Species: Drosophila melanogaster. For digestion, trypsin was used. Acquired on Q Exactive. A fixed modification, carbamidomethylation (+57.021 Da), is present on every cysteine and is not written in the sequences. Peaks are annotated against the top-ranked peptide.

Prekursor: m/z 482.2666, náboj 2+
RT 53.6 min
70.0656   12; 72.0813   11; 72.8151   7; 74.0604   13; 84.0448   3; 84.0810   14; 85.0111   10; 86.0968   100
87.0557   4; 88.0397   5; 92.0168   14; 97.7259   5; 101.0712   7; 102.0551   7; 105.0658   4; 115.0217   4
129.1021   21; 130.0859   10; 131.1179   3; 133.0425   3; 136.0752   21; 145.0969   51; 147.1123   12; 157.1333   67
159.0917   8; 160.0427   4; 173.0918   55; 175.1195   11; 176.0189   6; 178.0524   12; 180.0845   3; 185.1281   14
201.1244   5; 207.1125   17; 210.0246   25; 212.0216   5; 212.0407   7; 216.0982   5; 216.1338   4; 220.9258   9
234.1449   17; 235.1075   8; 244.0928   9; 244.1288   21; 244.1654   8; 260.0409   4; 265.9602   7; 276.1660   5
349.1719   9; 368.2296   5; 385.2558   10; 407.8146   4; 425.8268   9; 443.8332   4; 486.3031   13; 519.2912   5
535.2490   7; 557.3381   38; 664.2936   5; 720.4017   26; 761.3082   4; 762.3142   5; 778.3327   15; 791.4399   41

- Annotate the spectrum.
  [(70.0656, "P immonium"), (74.0604, "a1"), (86.0968, "L/I immonium"), (136.0752, "Y immonium"), (145.0969, "a2"), (173.0918, "b2"), (175.1195, "y1"), (207.1125, "int AY-28"), (216.1338, "a3"), (235.1075, "int AY"), (244.1288, "b3"), (368.2296, "y3-17"), (385.2558, "y3"), (486.3031, "y4"), (557.3381, "y5"), (720.4017, "y6"), (791.4399, "y7")]

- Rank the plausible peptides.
  TAAYATPLR
Probability correct: 99%
Likely also present: ALNEWDSK (2+), giving y1 147.1123, b2 185.1281, y2 234.1449, y3 349.1719, y4 535.2490, y5 664.2936, y6 778.3327